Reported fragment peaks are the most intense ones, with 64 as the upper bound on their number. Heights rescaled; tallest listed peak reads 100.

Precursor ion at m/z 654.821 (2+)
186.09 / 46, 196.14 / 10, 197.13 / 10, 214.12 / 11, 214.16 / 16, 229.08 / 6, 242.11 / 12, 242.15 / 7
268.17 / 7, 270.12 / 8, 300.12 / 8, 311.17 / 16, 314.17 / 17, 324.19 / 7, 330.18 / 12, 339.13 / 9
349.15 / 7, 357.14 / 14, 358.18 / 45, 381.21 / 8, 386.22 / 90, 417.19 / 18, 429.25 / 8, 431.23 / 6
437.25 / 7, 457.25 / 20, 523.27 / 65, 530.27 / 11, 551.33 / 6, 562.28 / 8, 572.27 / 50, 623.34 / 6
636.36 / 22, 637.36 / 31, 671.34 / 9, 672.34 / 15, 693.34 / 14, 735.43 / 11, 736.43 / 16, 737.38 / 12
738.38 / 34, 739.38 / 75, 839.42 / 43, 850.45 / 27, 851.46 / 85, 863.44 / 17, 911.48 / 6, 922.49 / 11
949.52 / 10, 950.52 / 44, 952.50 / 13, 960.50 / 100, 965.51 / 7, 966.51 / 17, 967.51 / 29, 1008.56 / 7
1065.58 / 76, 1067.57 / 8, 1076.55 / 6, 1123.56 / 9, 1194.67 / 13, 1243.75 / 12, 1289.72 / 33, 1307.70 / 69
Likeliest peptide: GQYPGLYLFGGH (confidence 99%)
PTMs: none
Formula: C63H85N15O16
Calculated mass: 1307.6299 Da
Intensity explained: 16%
Bond coverage: 7 of 11
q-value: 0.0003
Termini: one end was not made by the enzyme
Stretches of unproven order: G1-Q2, G5-L6, G10-H12
Labelled peaks: 186.09 is b2; 270.12 is y3; 349.15 is b3; 417.19 is y4; 530.27 is y5; 562.28 is y10^2; 693.34 is y6; 863.44 is y8; 960.50 is y9; 1123.56 is y10

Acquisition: In terms of species, the sample is from Saccharomyces cerevisiae. Recorded for this sample: material: affinity pull-down eluate. Cleavage enzyme: trypsin. Instrument used: Orbitrap Fusion Lumos. Processing: isotope clusters collapsed and converted to charge 1; other peaks left as measured.